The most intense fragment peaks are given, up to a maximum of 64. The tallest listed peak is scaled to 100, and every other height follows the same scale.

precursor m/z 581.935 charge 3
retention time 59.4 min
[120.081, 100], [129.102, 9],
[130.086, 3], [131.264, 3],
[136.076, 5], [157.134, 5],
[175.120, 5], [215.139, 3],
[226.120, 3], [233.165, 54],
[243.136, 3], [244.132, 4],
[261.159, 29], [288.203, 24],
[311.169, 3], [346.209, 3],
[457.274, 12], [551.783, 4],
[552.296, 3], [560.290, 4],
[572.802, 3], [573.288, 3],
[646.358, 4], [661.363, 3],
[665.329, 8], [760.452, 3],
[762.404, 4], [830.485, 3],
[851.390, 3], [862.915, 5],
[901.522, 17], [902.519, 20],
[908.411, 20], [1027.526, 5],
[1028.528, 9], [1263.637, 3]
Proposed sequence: STNGDTFLGGEDFDIR
Confidence in the match: 0.90
Chemical formula: C74H110N20O29
Explained intensity: 62%
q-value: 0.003
From protein: Chaperone protein DnaK (dnaK, Q57AD7)
Measured neutral mass: 1742.783 Da
Order not shown by the fragments: S1-L8, G10-E11, D12-D14
Fragment assignments:
mz,ion
120.081,imm(F)
175.120,y1
233.165,int FL-28
261.159,int FL
288.203,y2
665.329,y5
851.390,y7
908.411,y8

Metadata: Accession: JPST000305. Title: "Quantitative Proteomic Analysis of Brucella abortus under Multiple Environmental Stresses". This one is from Brucella abortus. Sample conditions: strain: 104-M; material: cells. Peptides were produced with trypsin as the protease. The peptides were measured on Q Exactive.